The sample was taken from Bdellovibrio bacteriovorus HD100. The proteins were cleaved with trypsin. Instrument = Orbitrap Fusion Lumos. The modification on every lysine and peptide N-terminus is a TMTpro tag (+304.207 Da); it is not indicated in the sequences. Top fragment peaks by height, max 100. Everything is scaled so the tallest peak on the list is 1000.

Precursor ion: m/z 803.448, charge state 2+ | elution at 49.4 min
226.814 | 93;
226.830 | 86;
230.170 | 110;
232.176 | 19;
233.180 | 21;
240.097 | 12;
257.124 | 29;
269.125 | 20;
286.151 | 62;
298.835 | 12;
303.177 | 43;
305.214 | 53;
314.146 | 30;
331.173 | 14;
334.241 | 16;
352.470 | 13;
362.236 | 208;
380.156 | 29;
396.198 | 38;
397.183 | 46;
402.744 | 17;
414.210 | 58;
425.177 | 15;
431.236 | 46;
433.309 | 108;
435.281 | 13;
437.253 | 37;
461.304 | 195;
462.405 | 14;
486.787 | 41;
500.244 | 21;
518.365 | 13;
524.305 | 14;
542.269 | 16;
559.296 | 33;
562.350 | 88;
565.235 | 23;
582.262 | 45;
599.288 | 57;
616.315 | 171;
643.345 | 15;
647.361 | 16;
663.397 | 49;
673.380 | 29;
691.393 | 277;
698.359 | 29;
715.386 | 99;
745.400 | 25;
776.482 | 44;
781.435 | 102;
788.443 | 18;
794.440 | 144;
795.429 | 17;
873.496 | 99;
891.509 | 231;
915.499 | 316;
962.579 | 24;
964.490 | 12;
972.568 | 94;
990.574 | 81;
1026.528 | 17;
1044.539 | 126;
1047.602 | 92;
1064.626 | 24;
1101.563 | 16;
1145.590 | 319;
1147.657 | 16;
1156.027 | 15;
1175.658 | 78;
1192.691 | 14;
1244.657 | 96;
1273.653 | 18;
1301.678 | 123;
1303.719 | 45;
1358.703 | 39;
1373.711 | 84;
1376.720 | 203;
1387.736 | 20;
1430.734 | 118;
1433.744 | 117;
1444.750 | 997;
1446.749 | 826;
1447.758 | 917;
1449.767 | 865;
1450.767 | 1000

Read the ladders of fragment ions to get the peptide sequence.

At charge 2+, a precursor m/z of 803.448 gives a neutral mass of 1604.881 Da.

y series, C-terminal end first, starting from the mass of water plus a proton (19.018):
y2 303.177: +284.159 = a mass that would fit Q + R
y3 431.236: +128.059 = Q
y4 559.296: +128.060 = Q
y5 616.315: +57.019 = G
y6 715.386: +99.071 = V
y8 915.499: +200.113 = a mass that would fit L/I + S, or T + V
y9 1044.539: +129.040 = E
y10 1145.590: +101.051 = T
y11 1244.657: +99.067 = V
Last y ion to MH+: 361.23 = G with the terminal +304.21

Reading from the N-terminal end, the b series starts at a proton (1.007):
b1 362.236: +361.229 = G with the terminal +304.21
b2 461.304: +99.068 = V
b3 562.350: +101.046 = T
b4 691.393: +129.043 = E
b6 891.509: +200.116 = a mass that would fit L/I + S, or T + V
b7 990.574: +99.065 = V
b8 1047.602: +57.028 = G
b9 1175.658: +128.056 = Q
b10 1303.719: +128.061 = Q
Gap from the last b ion to MH+ - H2O: 284.16 = a mass that would fit Q + R

The steps fix GVTE<gap 200.116>VGQQ<gap 284.159>, where a mass stands for residues that they leave open.

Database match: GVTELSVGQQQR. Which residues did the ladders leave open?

200.116: LS, 200.116 by calculation
284.159: QR, 284.160 by calculation
Whole peptide: calculated 1604.881 Da, measured 1604.881.

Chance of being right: 99%
Peak annotations:
mz,ion
286.151,y2-NH3+
303.177,y2+
305.214,intact tag
314.146,int. GQQ
334.241,a1+
362.236,b1+
414.210,y3-NH3+
431.236,y3+
433.309,a2+
461.304,b2+
542.269,y4-NH3+
559.296,y4+
562.350,b3+
599.288,y5-NH3+
616.315,y5+
663.397,a4+
673.380,b4-H2O+
691.393,b4+
698.359,y6-NH3+
715.386,y6+
794.440,prec-H2O++
873.496,b6-H2O+
891.509,b6+
915.499,y8+
962.579,a7+
972.568,b7-H2O+
990.574,b7+
1026.528,y9-H2O+
1044.539,y9+
1047.602,b8+
1145.590,y10+
1147.657,a9+
1175.658,b9+
1244.657,y11+
1303.719,b10+